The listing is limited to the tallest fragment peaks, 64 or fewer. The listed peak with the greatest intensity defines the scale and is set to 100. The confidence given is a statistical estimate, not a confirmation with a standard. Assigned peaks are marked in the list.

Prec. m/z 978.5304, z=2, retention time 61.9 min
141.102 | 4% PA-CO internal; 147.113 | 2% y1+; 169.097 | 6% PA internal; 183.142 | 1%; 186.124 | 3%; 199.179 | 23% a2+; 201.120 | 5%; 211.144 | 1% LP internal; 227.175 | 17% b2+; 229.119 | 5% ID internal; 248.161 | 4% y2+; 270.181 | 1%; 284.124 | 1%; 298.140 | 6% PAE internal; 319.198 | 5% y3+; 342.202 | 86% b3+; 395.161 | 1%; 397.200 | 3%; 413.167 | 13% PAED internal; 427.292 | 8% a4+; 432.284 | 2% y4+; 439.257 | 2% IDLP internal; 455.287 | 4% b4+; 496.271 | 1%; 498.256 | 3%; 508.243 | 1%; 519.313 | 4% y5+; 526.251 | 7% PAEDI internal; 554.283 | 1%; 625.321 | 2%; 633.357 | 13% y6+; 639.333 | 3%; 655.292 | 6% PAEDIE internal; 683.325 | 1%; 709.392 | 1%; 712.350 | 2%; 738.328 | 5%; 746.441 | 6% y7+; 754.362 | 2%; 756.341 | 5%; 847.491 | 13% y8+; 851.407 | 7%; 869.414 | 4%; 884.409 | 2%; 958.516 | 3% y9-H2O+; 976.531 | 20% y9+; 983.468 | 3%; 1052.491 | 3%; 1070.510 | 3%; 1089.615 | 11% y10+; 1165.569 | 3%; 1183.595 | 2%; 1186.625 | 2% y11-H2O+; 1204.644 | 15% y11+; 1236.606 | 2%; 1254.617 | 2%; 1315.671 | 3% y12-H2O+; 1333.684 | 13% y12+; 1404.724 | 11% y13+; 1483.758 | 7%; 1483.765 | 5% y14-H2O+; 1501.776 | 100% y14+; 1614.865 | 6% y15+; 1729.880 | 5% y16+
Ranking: {"IIDLPAEDIETINSLATK": "99%"}
Formula: C86H146N20O31 | Calculated mass: 1955.0463 Da | Mass error: -0.0 ppm | Explained intensity: 84% | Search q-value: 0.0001 | Measured neutral mass: 1955.046 Da

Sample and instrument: The digesting enzyme was trypsin.